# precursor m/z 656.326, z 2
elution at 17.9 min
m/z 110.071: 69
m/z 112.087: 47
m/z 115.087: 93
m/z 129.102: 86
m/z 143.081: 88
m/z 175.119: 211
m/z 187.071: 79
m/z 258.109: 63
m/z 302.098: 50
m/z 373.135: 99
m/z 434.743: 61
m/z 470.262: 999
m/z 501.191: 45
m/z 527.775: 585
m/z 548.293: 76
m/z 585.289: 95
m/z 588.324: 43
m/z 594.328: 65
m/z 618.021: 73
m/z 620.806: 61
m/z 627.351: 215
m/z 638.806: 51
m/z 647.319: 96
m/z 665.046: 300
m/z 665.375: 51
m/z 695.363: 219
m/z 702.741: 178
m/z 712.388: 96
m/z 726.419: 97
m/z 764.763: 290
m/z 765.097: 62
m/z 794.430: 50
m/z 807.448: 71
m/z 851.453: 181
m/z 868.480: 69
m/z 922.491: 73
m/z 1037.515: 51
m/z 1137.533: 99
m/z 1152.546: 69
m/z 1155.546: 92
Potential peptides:
* AADDAGVFYARR | almost certain, 99%
Modified residues: none | Calculated mass: 1310.6367 Da | Taxon: Akkermansia muciniphila | Measured neutral mass: 1310.637 Da
Fragment ions:
m/z 110.071: 69 unassigned
m/z 112.087: 47 R-NH3 immonium
m/z 115.087: 93 a2
m/z 129.102: 86 unassigned
m/z 143.081: 88 b2
m/z 175.119: 211 y1
m/z 187.071: 79 int(AD)
m/z 258.109: 63 b3
m/z 302.098: 50 int(ADD)
m/z 373.135: 99 b4
m/z 434.743: 61 y7^2
m/z 470.262: 999 y8^2
m/z 501.191: 45 b6
m/z 527.775: 585 y9^2
m/z 548.293: 76 y4-NH3
m/z 585.289: 95 y10^2
m/z 588.324: 43 unassigned
m/z 594.328: 65 unassigned
m/z 618.021: 73 unassigned
m/z 620.806: 61 y11^2
m/z 627.351: 215 unassigned
m/z 638.806: 51 unassigned
m/z 647.319: 96 precursor-H2O^2
m/z 665.046: 300 unassigned
m/z 665.375: 51 unassigned
m/z 695.363: 219 y5-NH3
m/z 702.741: 178 unassigned
m/z 712.388: 96 y5
m/z 726.419: 97 unassigned
m/z 764.763: 290 unassigned
m/z 765.097: 62 unassigned
m/z 794.430: 50 y6-NH3
m/z 807.448: 71 unassigned
m/z 851.453: 181 y7-NH3
m/z 868.480: 69 y7
m/z 922.491: 73 y8-NH3
m/z 1037.515: 51 y9-NH3
m/z 1137.533: 99 b11
m/z 1152.546: 69 y10-NH3
m/z 1155.546: 92 unassigned

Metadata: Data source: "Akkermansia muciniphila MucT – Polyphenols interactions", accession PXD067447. The analysed material came from Akkermansia muciniphila ATCC BAA-835. Proteins were cut into peptides with trypsin. How were the spectra acquired? On Orbitrap Exploris 480, using HCD.